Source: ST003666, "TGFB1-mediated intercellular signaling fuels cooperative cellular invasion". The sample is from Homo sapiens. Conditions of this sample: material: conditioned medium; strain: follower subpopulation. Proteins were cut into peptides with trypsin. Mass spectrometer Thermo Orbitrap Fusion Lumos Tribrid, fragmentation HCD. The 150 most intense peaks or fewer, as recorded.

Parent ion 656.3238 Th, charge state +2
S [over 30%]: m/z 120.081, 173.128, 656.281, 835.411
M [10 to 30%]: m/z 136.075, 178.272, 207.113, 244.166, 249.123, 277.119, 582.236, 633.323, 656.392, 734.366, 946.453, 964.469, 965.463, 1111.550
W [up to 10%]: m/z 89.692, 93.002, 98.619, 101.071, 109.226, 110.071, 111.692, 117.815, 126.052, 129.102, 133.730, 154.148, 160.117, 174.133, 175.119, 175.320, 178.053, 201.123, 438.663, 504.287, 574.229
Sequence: LSFETTEESLR (confidence 0.99)
PTMs: none | Error: -1.8 ppm | Bonds covered: 7 of 10 | From protein: Heterogeneous nuclear ribonucleoproteins A2/B1 (HNRNPA2B1, P22626) | Taxon: Homo sapiens | Termini: one end was not made by the enzyme | Order taken from the database: L1-S2, E8-L10
Annotation: y1 at 175.119, y4 at 504.287, y5 at 633.323, y6 at 734.366, y7 at 835.411, y8 at 964.469, b2 at 201.123, y8-18 at 946.453, a2 at 173.128, internal FE-28 at 249.123, internal FE at 277.119, imm F at 120.081, a2 M+1 at 174.133